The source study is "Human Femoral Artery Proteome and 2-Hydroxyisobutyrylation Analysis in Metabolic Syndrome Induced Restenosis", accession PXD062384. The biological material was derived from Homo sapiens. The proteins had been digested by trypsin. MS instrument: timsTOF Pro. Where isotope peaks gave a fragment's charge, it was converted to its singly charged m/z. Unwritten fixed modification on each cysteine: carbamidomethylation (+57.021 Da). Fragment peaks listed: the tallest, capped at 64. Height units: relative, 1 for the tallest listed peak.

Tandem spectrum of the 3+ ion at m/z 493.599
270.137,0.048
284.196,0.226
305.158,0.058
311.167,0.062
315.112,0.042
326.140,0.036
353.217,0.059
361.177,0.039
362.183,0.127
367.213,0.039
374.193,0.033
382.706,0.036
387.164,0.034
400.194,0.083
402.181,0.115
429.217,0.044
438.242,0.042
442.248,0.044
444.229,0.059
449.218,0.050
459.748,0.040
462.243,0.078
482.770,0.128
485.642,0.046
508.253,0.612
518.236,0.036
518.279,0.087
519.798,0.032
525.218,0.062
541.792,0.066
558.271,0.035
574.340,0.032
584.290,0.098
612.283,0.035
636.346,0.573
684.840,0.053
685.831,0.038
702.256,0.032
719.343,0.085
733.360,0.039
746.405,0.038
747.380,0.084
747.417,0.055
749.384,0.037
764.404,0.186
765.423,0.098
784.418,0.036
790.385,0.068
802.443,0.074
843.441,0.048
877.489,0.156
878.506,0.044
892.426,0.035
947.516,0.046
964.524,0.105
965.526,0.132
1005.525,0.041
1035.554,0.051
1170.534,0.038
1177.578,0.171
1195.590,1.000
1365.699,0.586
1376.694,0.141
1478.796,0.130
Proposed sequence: HRQTLQLQPSDR
Chance of being right: 0.75
Alternative assignments: none
Marked peaks: 636.346 b5; 764.404 b6; 382.706 b6++; 877.489 b7; 747.380 b6-NH3; 374.193 b6-NH3++